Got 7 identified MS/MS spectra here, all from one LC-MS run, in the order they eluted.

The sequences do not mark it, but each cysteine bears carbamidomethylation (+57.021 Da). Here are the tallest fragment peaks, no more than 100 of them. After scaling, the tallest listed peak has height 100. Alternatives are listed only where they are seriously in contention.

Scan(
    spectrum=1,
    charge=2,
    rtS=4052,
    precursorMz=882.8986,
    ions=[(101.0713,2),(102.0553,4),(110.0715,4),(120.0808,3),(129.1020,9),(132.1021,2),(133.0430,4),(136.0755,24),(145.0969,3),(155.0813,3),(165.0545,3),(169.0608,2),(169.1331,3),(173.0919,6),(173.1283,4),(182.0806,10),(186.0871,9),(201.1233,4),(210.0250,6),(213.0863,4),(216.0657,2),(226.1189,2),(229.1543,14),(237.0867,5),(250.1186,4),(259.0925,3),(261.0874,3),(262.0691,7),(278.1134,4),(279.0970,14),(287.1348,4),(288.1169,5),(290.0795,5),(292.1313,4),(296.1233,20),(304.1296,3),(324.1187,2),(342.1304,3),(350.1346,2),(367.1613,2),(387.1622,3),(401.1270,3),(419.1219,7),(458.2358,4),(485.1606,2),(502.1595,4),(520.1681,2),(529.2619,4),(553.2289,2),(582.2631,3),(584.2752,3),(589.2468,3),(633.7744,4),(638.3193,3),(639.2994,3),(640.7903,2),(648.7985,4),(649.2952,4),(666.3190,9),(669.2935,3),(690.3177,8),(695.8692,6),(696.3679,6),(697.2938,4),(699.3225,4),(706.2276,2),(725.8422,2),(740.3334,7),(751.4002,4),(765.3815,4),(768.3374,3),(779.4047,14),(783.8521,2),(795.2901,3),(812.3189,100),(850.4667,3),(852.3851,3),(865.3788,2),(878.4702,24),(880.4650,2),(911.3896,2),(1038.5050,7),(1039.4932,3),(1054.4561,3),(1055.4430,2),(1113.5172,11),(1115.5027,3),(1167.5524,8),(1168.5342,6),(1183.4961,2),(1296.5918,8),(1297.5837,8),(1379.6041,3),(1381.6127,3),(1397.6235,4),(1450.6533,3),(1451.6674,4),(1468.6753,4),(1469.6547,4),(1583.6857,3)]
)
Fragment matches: y1+ +Y (182.08), y2+ +N (296.12), y3+ +A (367.16), b2+ +LS (201.12), b5+ +DNV (529.26), b6+ +H (666.32), b7+ +L (779.40), b8+ +V (878.47), b9+ +C (1038.51), b10+ +E (1167.55), b10++ (584.28), b11+ +E (1296.59), b11++ (648.80), b12+ +T (1397.62), b12++ (699.32), b13+ +A (1468.68), y2-H2O+ (278.11), y2-NH3+ (279.10), y3-NH3+ (350.13), b6-NH3+ (649.30), b12-H2O++ (690.32), b13-H2O+ (1450.65), b13-H2O++ (725.84), a2+ (173.13), internal TAN (287.13), internal CEE (419.12), internal CEET (520.17), immonium E (102.06), immonium H (110.07), immonium C(cam) (133.04), immonium Y (136.08), b13-H2O+ M+1 (1451.67)
Match: LSDNVHLVCEETANY via the M+1 peak
Posterior probability: 99%
Alternative assignments: -
Matched intensity: 38%
Protein's organism: Homo sapiens
Order not shown by the fragments: L1-S2, D3-V5

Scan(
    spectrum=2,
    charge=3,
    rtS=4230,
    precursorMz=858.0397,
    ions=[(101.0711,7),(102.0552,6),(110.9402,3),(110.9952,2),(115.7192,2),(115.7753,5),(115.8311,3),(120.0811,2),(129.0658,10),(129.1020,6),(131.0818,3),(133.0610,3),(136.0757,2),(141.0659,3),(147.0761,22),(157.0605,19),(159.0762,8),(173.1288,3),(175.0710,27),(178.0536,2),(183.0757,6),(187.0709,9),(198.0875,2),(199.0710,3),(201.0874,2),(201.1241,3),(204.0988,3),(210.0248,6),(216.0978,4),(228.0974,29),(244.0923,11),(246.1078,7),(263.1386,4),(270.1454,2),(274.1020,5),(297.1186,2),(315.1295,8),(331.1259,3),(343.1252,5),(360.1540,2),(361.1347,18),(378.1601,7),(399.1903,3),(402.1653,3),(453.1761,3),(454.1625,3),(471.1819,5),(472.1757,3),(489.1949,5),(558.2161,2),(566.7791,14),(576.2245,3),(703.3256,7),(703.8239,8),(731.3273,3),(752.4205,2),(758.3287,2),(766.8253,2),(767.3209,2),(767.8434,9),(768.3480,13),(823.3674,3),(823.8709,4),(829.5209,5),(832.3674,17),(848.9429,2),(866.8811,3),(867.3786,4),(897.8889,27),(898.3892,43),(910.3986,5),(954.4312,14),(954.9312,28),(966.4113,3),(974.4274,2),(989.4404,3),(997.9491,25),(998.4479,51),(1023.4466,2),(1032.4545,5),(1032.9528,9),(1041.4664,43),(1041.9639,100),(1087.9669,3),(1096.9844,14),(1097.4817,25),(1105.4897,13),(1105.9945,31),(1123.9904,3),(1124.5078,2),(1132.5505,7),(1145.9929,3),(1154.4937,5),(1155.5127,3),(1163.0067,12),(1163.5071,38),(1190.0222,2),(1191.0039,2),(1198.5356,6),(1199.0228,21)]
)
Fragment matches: y2+ +ML (263.14), y9+ (1132.55), y9++ (566.78), y12++ +SAD (703.33), y13++ +E (767.84), y14++ +E (832.37), y15++ +M (897.89), y16++ +L (954.43), y17++ +S (997.95), y18++ +S (1041.47), y19++ +Q (1105.49), y20++ +D (1163.01), y21++ +A (1198.54), b2+ +SS (175.07), b3+ +A (246.11), b4+ +D (361.13), b5+ +Q (489.19), b6+ +S (576.22), b20++ (1096.98), b21++ +D (1154.49), y3-H2O+ (360.15), y14-H2O++ (823.37), y17-NH3++ (989.44), y18-H2O++ (1032.45), y18-NH3++ (1032.95), y21-NH3++ (1190.02), b2-H2O+ (157.06), b3-H2O+ (228.10), b4-H2O+ (343.13), b5-H2O+ (471.18), b6-H2O+ (558.22), b8-H2O+ (758.33), b20-H2O++ (1087.97), a2+ (147.08), internal SA-CO (131.08), internal SA-H2O (141.07), internal SA (159.08), internal SL-CO (173.13), internal AD (187.07), internal QS-H2O (198.09), internal SL (201.12), internal QS (216.10), internal DQ (244.09), internal SAD (274.10), internal ADQ (315.13), internal DQS (331.13), immonium Q (101.07), immonium E (102.06), y12++ M+1 (703.82), y13++ M+1 (768.35), y14-H2O++ M+1 (823.87), y15++ M+1 (898.39), y16++ M+1 (954.93), y17++ M+1 (998.45), y18++ M+1 (1041.96), b20++ M+1 (1097.48), y19++ M+1 (1105.99), y20++ M+1 (1163.51)
Match: SSADQSSLMEESADQAQRRDDML via the M+2 peak
Posterior probability: 99%
Alternative assignments: -
Matched intensity: 84%
Protein's organism: Homo sapiens
Order not shown by the fragments: S12-D14, Q15-D20, M22-L23

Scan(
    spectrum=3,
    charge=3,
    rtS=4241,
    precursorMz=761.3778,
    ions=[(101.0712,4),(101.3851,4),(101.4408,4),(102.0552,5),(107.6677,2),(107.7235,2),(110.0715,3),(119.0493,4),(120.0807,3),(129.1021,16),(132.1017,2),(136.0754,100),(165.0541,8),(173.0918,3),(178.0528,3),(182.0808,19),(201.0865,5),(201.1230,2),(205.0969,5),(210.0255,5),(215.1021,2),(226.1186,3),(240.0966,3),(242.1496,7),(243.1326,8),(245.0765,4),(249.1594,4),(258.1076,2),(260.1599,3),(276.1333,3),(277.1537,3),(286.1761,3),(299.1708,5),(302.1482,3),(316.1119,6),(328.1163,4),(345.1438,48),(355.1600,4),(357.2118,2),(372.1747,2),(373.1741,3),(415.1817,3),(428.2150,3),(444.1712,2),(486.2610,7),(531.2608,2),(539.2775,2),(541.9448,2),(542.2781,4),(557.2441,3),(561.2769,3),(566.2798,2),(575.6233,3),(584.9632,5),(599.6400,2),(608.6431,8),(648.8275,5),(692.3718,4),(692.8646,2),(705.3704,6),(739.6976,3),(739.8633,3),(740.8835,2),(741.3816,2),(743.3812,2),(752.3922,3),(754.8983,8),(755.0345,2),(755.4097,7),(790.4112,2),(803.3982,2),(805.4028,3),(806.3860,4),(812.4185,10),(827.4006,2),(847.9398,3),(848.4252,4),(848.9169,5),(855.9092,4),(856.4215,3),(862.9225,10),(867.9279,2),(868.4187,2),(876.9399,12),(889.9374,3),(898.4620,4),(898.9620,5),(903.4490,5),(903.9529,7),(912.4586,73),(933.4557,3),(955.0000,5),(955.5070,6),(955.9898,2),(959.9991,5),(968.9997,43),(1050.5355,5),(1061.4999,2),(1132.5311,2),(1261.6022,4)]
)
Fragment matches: y1+ +Y (182.08), y2+ +Y (345.14), b12++ (648.83), b13++ +I (705.37), b14++ +V (754.90), b15++ +D (812.42), b16++ +E (876.94), b17++ +A (912.46), b18++ +I (969.00), b19++ +Y (1050.54), b16-H2O++ (867.93), b16-NH3++ (868.42), b17-H2O++ (903.45), b17-NH3++ (903.95), b18-H2O++ (960.00), internal EA-CO (173.09), internal EA (201.09), internal VD (215.10), internal GPA (226.12), internal DE (245.08), internal IY-CO (249.16), internal IY (277.15), internal DEA (316.11), internal VDEA (415.18), immonium E (102.06), immonium Y (136.08)
Match: KGPAPRETKDTDIVDEAIYY via the M+1 peak
Posterior probability: 90%
Alternative assignments: -
Matched intensity: 58%
Protein's organism: Homo sapiens
Order not shown by the fragments: K1-D12

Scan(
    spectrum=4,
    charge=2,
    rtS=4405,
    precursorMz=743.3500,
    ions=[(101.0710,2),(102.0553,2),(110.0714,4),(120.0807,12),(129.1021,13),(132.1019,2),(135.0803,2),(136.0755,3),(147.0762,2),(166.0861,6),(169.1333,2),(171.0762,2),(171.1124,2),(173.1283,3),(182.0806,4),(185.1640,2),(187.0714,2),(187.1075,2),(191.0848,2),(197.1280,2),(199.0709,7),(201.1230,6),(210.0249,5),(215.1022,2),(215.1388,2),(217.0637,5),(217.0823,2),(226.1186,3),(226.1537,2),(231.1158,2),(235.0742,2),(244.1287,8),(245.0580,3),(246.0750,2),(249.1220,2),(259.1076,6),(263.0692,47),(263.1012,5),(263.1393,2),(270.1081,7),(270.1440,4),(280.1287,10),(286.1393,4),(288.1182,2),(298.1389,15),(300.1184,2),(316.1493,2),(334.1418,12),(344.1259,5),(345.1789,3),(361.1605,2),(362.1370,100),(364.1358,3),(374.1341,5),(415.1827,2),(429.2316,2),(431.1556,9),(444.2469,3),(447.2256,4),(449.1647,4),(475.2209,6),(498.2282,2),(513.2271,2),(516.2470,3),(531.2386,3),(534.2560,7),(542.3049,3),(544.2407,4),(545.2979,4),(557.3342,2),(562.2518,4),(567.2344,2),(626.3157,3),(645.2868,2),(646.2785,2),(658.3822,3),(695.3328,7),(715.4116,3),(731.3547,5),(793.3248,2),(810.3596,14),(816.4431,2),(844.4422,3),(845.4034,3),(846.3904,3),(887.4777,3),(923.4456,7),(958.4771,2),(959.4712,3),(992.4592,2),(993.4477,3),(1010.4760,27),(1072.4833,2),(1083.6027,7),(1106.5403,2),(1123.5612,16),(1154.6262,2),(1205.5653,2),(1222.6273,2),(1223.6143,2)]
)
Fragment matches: y1+ +F (166.09), y2+ +N (280.13), y5+ +TGE (567.23), y6+ +K (695.33), y7+ +D (810.36), y8+ +I (923.45), y9+ +S (1010.48), y10+ +I (1123.56), y11+ +V (1222.63), b2+ +M[Oxidation]D (263.07), b3+ +V (362.14), b4+ +I (475.22), b5+ +S (562.25), b11+ (1205.57), y2-NH3+ (263.10), y4-NH3+ (449.16), y9-H2O+ (992.46), y9-NH3+ (993.45), y10-NH3+ (1106.54), b2-CH4SO+ (199.07), b2-H2O+ (245.06), b3-CH4SO+ (298.14), b3-H2O+ (344.13), b5-H2O+ (544.24), a2+ (235.07), a3+ (334.14), a4+ (447.23), a5+ (534.26), internal IS-CO (173.13), internal GE (187.07), internal DV-CO (187.11), internal IS (201.12), internal DV (215.10), internal DK (244.13), internal TGE-H2O (270.11), internal TGE (288.12), internal SID (316.15), internal DKT (345.18), internal ISID (429.23), internal SIDK (444.25), immonium E (102.06), immonium F (120.08)
Match: M[Oxidation]DVISIDKTGENF via the M+1 peak
Posterior probability: 99%
Alternative assignments: -
Matched intensity: 68%
Protein's organism: Homo sapiens
Order not shown by the fragments: M1-D2, T9-E11

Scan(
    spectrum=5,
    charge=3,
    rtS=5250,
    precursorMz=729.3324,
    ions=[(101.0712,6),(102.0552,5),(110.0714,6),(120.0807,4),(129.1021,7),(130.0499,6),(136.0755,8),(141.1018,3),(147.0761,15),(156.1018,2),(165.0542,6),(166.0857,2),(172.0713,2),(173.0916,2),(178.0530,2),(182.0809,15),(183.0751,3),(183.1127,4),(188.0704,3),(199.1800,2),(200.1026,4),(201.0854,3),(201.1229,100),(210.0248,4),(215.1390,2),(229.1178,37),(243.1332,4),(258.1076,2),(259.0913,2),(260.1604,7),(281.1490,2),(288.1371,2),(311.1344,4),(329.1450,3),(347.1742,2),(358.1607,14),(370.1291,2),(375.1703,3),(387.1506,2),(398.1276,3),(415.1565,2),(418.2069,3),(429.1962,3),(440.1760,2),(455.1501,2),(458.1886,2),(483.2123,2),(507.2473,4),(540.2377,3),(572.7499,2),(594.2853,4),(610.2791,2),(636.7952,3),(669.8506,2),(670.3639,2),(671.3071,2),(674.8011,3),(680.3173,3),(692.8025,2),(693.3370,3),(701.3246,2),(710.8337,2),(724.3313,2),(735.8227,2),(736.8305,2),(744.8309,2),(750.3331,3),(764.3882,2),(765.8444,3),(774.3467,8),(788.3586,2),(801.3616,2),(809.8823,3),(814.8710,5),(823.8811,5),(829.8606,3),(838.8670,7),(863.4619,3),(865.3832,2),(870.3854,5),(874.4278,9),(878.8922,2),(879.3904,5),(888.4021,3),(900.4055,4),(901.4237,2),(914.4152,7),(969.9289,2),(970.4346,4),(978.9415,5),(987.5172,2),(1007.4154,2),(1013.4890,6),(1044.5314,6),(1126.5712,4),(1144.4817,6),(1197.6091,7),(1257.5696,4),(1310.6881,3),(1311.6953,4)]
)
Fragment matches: y1+ +Y (182.08), y2+ +V (281.15), y7+ (750.33), y9+ +QE (1007.42), y10+ +H (1144.48), y10++ (572.75), y11+ +L (1257.57), y14++ +EEI (814.87), y15++ +Q (878.89), y16++ +A (914.42), y17++ +E (978.94), b2+ +DL (229.12), b3+ +E (358.16), b4+ +A (429.20), y15-NH3++ (870.39), y17-H2O++ (969.93), y17-NH3++ (970.43), a2+ (201.12), internal EA-CO (173.09), internal EA-H2O (183.08), internal AQ (200.10), internal EA (201.09), internal LE-CO (215.14), internal LE (243.13), internal QE (258.11), internal EE (259.09), internal MGV (288.14), internal EAQ-H2O (311.13), internal EAQ (329.15), internal SMGV (375.17), internal QEE (387.15), internal EAQE (458.19), immonium Q (101.07), immonium E (102.06), immonium H (110.07), immonium Y (136.08), y15++ M+1 (879.39)
Match: DLEAQEEILHQEGHSMGVY via the M+1 peak
Posterior probability: 99%
Alternative assignments: -
Matched intensity: 56%
Protein's organism: Homo sapiens
Order not shown by the fragments: D1-L2, E6-I8, Q11-E12, G13-G17

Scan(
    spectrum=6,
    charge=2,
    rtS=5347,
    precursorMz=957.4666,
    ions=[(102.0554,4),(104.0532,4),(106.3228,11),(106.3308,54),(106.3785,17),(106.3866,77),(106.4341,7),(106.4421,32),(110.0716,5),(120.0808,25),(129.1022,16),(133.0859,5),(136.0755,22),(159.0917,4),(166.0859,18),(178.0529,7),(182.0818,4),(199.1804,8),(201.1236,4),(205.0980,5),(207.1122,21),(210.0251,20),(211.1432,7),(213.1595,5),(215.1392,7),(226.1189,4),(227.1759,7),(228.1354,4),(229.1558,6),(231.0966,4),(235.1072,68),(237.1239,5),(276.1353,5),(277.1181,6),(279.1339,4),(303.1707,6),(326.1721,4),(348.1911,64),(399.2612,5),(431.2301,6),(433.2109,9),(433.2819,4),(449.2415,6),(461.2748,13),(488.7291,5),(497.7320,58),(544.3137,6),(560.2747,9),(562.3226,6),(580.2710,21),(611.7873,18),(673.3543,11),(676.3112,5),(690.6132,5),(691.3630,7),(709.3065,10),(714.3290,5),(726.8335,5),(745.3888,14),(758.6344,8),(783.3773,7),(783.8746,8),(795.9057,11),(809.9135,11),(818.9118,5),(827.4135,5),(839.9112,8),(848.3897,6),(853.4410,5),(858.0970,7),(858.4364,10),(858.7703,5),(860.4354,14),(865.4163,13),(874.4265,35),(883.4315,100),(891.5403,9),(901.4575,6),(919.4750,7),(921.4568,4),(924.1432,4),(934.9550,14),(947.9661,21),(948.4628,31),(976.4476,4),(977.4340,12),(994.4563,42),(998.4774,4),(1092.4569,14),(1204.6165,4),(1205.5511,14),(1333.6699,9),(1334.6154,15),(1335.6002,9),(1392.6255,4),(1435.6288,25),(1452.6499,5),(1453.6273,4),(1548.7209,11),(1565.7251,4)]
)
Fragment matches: y1+ +F (166.09), y4+ +REE (580.27), y5+ +E (709.31), y6+ +R (865.42), y7+ +E (994.46), y7++ (497.73), y9++ +LD (611.79), y10++ +E (676.31), y11+ +T (1452.65), y11++ (726.83), y12+ +I (1565.73), y12++ (783.38), y13++ +I (839.91), y14++ +Y (921.46), b2+ +AY (235.11), b3+ +I (348.19), b4+ +I (461.27), b5+ +T (562.32), b6+ +E (691.36), b8+ +LD (919.48), b10+ +ER (1204.62), b11+ +E (1333.67), b12++ +R (745.39), b13++ +E (809.91), b14++ +E (874.43), y2-H2O+ (277.12), y6-NH3+ (848.39), y7-H2O+ (976.45), y7-NH3+ (977.43), y7-H2O++ (488.73), y8-NH3+ (1092.46), y9-NH3+ (1205.55), y11-NH3+ (1435.63), y12-NH3+ (1548.72), b5-H2O+ (544.31), b6-H2O+ (673.35), b8-H2O+ (901.46), a2+ (207.11), a4+ (433.28), precursor-H2O++ (947.97), precursor-NH3++ (948.46), internal II-CO (199.18), internal IT (215.14), internal II (227.18), internal TE (231.10), immonium E (102.06), immonium F (120.08), immonium Y (136.08), y12++ M+1 (783.87)
Match: AYIITELDEREREEF via the M+1 peak
Posterior probability: 99%
Alternative assignments: -
Matched intensity: 55%
Protein's organism: Homo sapiens
Order not shown by the fragments: L7-D8

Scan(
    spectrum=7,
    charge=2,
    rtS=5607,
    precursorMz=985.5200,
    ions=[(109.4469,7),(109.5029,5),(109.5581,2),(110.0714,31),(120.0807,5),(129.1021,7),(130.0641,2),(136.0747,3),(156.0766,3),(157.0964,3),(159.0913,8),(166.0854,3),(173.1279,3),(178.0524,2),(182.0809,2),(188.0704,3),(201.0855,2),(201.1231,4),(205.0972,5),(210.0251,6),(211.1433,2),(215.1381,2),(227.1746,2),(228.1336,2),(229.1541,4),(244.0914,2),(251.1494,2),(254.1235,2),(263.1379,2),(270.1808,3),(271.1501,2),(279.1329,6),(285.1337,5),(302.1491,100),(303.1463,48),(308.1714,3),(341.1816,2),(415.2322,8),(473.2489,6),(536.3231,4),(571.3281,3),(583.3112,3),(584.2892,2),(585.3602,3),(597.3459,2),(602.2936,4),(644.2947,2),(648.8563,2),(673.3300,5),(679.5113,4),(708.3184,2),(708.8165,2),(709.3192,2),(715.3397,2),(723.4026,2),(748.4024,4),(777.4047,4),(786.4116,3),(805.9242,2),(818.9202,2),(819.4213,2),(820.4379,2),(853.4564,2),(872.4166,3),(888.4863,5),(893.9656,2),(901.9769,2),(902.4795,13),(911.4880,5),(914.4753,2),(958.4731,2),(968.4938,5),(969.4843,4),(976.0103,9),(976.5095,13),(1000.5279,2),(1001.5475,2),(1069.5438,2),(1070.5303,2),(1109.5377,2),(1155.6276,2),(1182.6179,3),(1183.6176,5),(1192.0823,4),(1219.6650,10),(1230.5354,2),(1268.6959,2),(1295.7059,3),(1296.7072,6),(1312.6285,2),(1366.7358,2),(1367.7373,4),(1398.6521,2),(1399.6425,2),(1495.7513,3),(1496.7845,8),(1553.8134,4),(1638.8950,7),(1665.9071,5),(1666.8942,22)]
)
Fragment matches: y1+ +F (166.09), y2+ +H (303.15), y4+ +GL (473.25), y5+ +E (602.29), y6+ +A (673.33), y7+ +L (786.41), y9+ +TI (1000.53), b2+ +NR (271.15), b6+ (597.35), b8+ +QQ (853.46), b9+ +D (968.49), b10+ +T (1069.54), b11+ +I (1182.62), b12+ +L (1295.71), b13+ +A (1366.74), b14++ +E (748.40), b16+ +GL (1665.91), b17++ +H (901.98), y2-H2O+ (285.13), y5-H2O+ (584.29), b2-NH3+ (254.12), b11-NH3++ (583.31), precursor-NH3++ (976.01), internal IGG (228.13), internal GLH (308.17), immonium H (110.07), immonium F (120.08), b17++ M+1 (902.48), precursor-NH3++ M+1 (976.51), b11+ M+1 (1183.62), b12+ M+1 (1296.71), b13+ M+1 (1367.74)
Match: NRIGGVQQDTILAEGLHF via the M+2 peak
Posterior probability: 99%
Alternative assignments: -
Matched intensity: 37%
Protein's organism: Homo sapiens
Order not shown by the fragments: N1-R2, I3-V6, G15-L16

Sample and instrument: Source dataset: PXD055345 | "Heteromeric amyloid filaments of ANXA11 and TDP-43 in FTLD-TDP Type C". Biological source: Homo sapiens. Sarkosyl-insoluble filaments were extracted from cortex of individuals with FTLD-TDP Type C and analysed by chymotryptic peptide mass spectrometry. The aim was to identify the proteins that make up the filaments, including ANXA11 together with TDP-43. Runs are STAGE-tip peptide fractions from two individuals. The sample: material: prefrontal cortex, sarkosyl-insoluble filament extract; clinical group: FTLD-TDP type C; extract: sarkosyl-insoluble, chymotrypsin digest; fraction: 1. Digested with chymotrypsin. The instrument in this experiment was Q Exactive Plus; ions were fragmented by HCD.